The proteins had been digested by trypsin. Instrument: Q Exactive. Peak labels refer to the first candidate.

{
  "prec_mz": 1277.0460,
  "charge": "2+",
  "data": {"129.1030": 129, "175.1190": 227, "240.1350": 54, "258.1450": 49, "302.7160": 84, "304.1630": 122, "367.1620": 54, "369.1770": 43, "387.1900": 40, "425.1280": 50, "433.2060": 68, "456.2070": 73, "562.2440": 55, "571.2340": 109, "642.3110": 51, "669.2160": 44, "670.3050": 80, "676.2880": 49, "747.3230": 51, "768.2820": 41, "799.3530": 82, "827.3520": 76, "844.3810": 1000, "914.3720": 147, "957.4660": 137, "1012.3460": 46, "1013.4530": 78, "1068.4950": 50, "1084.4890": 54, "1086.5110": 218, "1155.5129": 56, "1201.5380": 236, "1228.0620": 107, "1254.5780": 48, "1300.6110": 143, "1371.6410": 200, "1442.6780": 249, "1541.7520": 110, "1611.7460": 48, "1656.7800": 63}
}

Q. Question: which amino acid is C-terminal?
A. Arginine, i.e. R.

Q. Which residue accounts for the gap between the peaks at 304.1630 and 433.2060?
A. The spacing of 129.0430 matches glutamate (E), whose residue mass is 129.0426.

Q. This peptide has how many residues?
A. Its length is 22 residues.

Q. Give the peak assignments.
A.
y_1 +R 175.1190
y_2 +E 304.1630
y_3 +E 433.2060
y_4 +E 562.2440
y_5 +N 676.2880
y_6 +A 747.3230
y_7 +P 844.3810
y_8 +I 957.4660
y_9 +E 1086.5110
y_10 +D 1201.5380
y_11 +V 1300.6110
y_12 +A 1371.6410
y_13 +A 1442.6780
y_14 +V 1541.7520
y_15 +D 1656.7800
b_2 +KE 258.1450
b_3 +E 387.1900
b_5 +S(+79.97)D 669.2160
b_6 +V 768.2820
b_8 +ED 1012.3460
y_7-NH3 827.3520
y_9-H2O 1068.4950
b_2-H2O 240.1350
b_3-H2O 369.1770
b_4-H3PO4 456.2070
b_5-H3PO4 571.2340
b_6-H3PO4 670.3050
b_7-H3PO4 799.3530
b_8-H3PO4 914.3720
b_9-H3PO4 1013.4530
b_10-H3PO4 1084.4890
b_11-H3PO4 1155.5129
b_12-H3PO4 1254.5780
b_15-H3PO4 1611.7460
parent-H3PO4^2 1228.0620

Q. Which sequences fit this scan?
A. KEES(+79.97)DVEDVAAVDEIPANEEER
Probability: 99%

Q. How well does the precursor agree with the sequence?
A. Calculation gives m/z 1277.0474, hence an error of -1.1 ppm.

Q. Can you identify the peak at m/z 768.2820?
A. Ion: b_6. m/z: 768.2820. Corresponds to the first 6 residues (KEESDV), charge 1+.